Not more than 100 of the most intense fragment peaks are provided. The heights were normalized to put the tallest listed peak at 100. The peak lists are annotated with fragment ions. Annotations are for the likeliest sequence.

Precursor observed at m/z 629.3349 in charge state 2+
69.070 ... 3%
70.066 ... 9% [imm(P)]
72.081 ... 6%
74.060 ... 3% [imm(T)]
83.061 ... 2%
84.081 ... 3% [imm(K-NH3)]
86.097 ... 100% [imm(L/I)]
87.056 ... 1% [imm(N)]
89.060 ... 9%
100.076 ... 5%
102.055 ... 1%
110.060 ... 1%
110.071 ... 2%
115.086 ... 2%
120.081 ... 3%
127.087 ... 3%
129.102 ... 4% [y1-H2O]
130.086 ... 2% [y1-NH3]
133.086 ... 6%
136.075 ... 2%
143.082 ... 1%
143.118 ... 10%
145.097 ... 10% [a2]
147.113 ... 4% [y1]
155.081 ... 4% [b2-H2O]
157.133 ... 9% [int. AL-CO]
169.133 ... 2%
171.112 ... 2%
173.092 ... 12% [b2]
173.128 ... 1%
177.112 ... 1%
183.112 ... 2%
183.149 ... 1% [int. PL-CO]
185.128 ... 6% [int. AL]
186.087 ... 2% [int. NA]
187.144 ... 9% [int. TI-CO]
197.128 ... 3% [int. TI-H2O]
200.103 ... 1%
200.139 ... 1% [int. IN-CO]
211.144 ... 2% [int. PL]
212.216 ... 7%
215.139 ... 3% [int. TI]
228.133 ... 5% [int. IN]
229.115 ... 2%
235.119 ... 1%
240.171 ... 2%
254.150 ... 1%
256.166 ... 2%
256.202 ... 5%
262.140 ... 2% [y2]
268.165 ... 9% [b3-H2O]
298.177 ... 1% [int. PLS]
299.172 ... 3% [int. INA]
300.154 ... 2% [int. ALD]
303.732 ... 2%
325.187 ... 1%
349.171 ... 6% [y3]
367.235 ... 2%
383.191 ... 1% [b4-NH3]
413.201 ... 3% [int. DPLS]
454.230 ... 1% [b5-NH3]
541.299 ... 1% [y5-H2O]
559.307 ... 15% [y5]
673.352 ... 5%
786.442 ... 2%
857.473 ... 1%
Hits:
1) ATINALDPLSDK - probable, 90%
Theoretical neutral mass: 1256.6612 Da | Matched intensity: 70% | Bond coverage: 5 of 11 | Source protein: Exopolysaccharide export protein/domain GumC/Wzc1 (GumC) (R53137_KAKDMLNK_00104, A0ABN9YNG7) | Neutral mass: 1256.655 Da | Residues whose order the peaks leave open: A1-T2, I3-D7, P8-L9

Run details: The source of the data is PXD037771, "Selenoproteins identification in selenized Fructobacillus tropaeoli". Derived from Fructobacillus tropaeoli. Sample details: strain: CRL 2034; material: cell-free extract; medium: MRSf; time: 24 h growth; extract: size-exclusion chromatography selenium peak fraction, trypsin digest. Cleaved with trypsin. Instrument and fragmentation method: Q Exactive HF, HCD.